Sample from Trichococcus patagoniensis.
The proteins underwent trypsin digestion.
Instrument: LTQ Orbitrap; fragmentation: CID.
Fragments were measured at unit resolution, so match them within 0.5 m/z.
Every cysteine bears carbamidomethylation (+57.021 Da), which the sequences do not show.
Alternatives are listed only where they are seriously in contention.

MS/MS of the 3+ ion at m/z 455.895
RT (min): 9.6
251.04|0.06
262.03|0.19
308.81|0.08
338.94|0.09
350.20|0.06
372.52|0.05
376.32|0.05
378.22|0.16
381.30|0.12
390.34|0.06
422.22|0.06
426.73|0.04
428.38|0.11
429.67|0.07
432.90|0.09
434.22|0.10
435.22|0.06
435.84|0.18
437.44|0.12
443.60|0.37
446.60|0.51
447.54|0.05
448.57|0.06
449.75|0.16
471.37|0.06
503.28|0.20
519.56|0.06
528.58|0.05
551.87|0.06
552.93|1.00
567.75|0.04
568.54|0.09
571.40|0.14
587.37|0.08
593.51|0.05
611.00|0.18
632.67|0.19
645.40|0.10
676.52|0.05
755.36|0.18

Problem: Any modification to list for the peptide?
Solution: No modifications to list.

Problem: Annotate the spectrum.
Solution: 755.36 [y7+]; 378.22 [y7++]; 446.60 [y8++]; 503.28 [y9++]; 552.93 [y10++]; 632.67 [y11++]; 262.03 [b2+]; 390.34 [b7++]; 381.30 [b7-H2O++]

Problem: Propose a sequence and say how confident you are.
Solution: TCVLHPASSTHR
Confidence in the match: very high

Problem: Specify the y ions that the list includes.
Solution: y7, y8, y9, y10 and y11.

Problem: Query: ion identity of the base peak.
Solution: Assignment for m/z 552.93: y10++, i.e. the last 10 residues (VLHPASSTHR), charge 2+.